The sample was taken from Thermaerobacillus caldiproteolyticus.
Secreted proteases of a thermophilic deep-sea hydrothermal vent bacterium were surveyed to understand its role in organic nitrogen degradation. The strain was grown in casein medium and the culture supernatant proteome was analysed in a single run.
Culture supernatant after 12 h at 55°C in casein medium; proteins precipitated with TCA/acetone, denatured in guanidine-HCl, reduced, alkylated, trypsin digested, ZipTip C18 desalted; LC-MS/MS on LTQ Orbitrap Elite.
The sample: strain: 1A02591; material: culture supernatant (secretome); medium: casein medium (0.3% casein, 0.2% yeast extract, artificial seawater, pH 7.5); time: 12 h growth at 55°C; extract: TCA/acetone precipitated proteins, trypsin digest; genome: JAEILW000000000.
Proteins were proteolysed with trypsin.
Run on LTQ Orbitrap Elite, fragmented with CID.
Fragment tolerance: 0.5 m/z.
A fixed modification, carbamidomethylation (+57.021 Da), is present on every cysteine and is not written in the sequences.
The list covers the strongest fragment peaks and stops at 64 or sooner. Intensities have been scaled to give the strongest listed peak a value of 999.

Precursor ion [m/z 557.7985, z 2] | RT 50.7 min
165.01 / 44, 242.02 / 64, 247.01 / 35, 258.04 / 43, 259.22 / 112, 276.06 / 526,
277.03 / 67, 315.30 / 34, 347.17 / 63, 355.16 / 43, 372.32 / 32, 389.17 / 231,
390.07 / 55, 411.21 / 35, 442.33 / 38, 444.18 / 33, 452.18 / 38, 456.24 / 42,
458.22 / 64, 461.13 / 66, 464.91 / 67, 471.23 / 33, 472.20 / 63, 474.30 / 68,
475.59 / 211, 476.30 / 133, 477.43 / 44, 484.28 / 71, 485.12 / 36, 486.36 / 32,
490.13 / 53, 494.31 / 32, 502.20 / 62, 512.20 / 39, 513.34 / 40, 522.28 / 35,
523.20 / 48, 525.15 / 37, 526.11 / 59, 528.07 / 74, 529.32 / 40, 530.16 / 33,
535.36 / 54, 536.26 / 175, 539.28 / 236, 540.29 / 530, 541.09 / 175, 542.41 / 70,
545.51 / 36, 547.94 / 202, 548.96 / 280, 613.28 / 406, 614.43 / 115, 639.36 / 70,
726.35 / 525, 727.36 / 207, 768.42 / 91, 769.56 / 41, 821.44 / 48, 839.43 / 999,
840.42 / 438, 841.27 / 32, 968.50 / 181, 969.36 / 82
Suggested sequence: FQLLHEAEK
Est. probability: 0.99
Modifications: none | Calculated monoisotopic mass: 1113.5819 Da | Error: +0.5 ppm | From protein: Oligopeptide transport system substrate-binding protein (HNR31_002944, A0A7V9Z8X6) | Position in protein: 491-499 | Order not fixed by the main ion series: F1-Q2, A7-E8
Labelled peaks:
- y3, 347.17
- y4, 476.30
- y5, 613.28
- y6, 726.35
- y7, 839.43
- b3, 389.17
- b4, 502.20
- b5, 639.36
- b6, 768.42
- b8, 968.50
- y4-H2O, 458.22
- b3-NH3, 372.32
- a4, 474.30
- b2-NH3 or y2-NH3, 259.22
- y2 or b2, 276.06
- parent-H2O++, 548.96
- b3 isotope, 390.07
- y4 isotope, 477.43
- y5 isotope, 614.43
- y6 isotope, 727.36
- b6 isotope, 769.56
- y7 isotope, 840.42
- b8 isotope, 969.36